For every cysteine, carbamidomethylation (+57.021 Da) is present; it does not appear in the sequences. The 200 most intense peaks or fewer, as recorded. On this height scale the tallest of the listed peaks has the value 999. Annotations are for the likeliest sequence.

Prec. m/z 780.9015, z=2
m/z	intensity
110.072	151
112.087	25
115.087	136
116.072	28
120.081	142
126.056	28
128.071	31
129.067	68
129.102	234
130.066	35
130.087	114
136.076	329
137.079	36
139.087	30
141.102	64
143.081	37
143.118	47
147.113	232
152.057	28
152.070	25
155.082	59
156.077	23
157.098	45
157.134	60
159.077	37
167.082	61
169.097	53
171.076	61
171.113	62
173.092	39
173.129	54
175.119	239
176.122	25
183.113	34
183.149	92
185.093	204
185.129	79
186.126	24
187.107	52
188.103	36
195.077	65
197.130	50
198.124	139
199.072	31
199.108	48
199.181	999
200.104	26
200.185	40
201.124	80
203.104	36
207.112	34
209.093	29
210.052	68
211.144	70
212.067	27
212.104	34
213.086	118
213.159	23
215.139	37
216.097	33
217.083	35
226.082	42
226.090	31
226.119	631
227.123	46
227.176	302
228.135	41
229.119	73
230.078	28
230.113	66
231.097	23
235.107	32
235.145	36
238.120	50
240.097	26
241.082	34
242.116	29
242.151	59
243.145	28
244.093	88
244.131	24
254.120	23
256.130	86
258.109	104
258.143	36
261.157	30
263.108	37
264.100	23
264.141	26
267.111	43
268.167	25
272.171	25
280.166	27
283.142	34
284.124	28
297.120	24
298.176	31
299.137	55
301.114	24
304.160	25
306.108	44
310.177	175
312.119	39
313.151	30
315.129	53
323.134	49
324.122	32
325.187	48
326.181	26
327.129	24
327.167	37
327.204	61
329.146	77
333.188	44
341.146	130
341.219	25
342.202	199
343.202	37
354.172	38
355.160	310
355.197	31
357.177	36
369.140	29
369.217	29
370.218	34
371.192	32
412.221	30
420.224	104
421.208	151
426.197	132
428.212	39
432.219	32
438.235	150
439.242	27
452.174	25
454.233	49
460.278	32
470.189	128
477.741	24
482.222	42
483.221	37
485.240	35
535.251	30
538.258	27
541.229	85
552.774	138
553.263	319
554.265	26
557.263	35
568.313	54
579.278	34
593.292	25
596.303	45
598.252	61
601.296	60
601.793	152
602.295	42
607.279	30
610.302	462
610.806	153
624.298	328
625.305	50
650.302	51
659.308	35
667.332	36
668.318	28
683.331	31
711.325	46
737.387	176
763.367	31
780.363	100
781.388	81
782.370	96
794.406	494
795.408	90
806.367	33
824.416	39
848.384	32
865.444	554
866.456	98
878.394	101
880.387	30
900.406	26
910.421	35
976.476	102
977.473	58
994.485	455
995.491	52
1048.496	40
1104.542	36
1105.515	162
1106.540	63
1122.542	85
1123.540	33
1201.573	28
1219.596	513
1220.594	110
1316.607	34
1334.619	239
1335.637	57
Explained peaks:
- 147.113: y1
- 310.177: y2
- 438.235: y3
- 553.263: y4
- 624.298: y5
- 737.387: y6
- 794.406: y7
- 865.444: y8
- 994.485: y9
- 1122.542: y10
- 1219.596: y11
- 610.302: y11²⁺
- 1334.619: y12
- 227.176: b2
- 342.202: b3
- 824.416: b8
- 129.102: y1-H2O
- 130.087: y1-NH3
- 420.224: y3-H2O
- 421.208: y3-NH3
- 535.251: y4-H2O
- 607.279: y5-NH3
- 976.476: y9-H2O
- 1104.542: y10-H2O
- 1105.515: y10-NH3
- 552.774: y10-H2O²⁺
- 601.296: y11-H2O²⁺
- 601.793: y11-NH3²⁺
- 1316.607: y12-H2O
- 659.308: y12-NH3²⁺
- 1106.540: b11-NH3
- 199.181: a2
- 129.067: int(AG)
- 143.118: int(GL-CO)
- 157.134: int(LA-CO)
- 171.113: int(GL)
- 185.093: int(DP-CO)
- 185.129: int(LA)
- 198.124: int(PQ-CO)
- 201.124: int(ID-CO)
- 213.086: int(DP)
- 216.097: int(DQ-CO)
- 226.119: int(PQ)
- 229.119: int(ID)
- 230.113: int(QE-CO)
- 240.097: int(QE-H2O)
- 242.151: int(AGL)
- 244.093: int(DQ)
- 258.109: int(QE)
- 315.129: int(ADQ)
- 329.146: int(QEA)
- 341.146: int(DPQ)
- 355.160: int(PQE)
- 357.177: int(GLAD)
- 371.192: int(EAGL)
- 426.197: int(PQEA)
- 428.212: int(LADQ)
- 454.233: int(IDPQ)
- 470.189: int(DPQE)
- 483.221: int(PQEAG)
- 596.303: int(PQEAGL)
- 136.076: imm(Y)
- 137.079: imm(Y) iso1
- 200.185: a2 iso1
- 227.123: int(PQ) iso1
- 343.202: b3 iso1
- 439.242: y3 iso1
- 554.265: y4 iso1
- 602.295: y11-NH3²⁺ iso1
- 610.806: y11²⁺ iso1
- 625.305: y5 iso1
- 795.408: y7 iso1
- 977.473: y9-H2O iso1
- 995.491: y9 iso1
- 1123.540: y10 iso1
- 1220.594: y11 iso1
Peptide: LIDPQEAGLADQYK 99%
Modified residues: none; Elemental formula: C69H109N17O24; Calculated mass: 1559.7831 Da; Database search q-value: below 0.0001; Protein: J domain-containing protein (dnj-29, Q9U1V9); Observed mass: 1559.788 Da; Order not fixed by the main ion series: none

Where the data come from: The study covers Caenorhabditis elegans and Homo sapiens. Digestion: trypsin. Tandem mass spectra were obtained on Q Exactive HF by means of HCD fragmentation.